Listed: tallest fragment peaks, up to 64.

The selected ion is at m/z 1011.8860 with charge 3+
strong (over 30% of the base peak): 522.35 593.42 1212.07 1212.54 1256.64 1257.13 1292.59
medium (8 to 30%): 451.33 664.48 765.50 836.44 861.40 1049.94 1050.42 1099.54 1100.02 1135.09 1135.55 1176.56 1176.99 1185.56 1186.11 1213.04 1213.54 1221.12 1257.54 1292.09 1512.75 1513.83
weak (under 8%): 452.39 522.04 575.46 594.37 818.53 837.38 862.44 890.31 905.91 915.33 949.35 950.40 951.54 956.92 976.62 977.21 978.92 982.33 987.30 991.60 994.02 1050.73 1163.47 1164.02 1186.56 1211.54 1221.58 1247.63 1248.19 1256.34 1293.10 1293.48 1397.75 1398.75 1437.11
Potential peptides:
  [+304.2071]-DLINTPPNDLDPEAFAAVATAAAK[+304.2071] [probable]
Modified residues: a TMTpro tag on the N-terminus and a TMTpro tag on K24 | Molecular formula: C123[13C]14H219N29[15N]4O43 | Calculated mass: 3032.6316 Da | Share of listed intensity explained: 53% | Bond coverage: 10 of 23 | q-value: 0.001 | Protein: Probable cytosol aminopeptidase (pepA, A0A291Q6F0) | Position in protein: 200-223 | Residues the ladder does not order: D1-L10, P12-F15
Fragment assignments: {"b21-H2O++": 1212.07, "b22++": 1256.64, "b23++": 1292.59, "y3": 593.42, "y2": 522.35, "b19++": 1135.09, "y1": 451.33, "b18++": 1100.02, "b20++ or y21-H2O++": 1185.56, "b11": 1512.75, "y4": 664.48, "b17++": 1050.42, "b20-H2O++": 1176.56, "b21++": 1221.12, "y5": 765.50, "b11 iso1": 1513.83, "y6": 836.44, "b22-H2O++": 1247.63, "y6-H2O": 818.53, "y3 iso1": 594.37, "b15++": 978.92, "y6 iso1": 837.38, "b10": 1397.75, "y3-H2O": 575.46, "y1 iso1": 452.39}

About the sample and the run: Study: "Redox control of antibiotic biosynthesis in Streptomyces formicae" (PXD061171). The sample under study is from Streptomyces formicae. Conditions of this sample: material: whole-cell biomass; medium: SFM agar; time: 5 days growth. Protease for the digest: trypsin. Instrument: Orbitrap Eclipse; fragmentation: CID. MS2 resolution: low (0.5 m/z tolerance).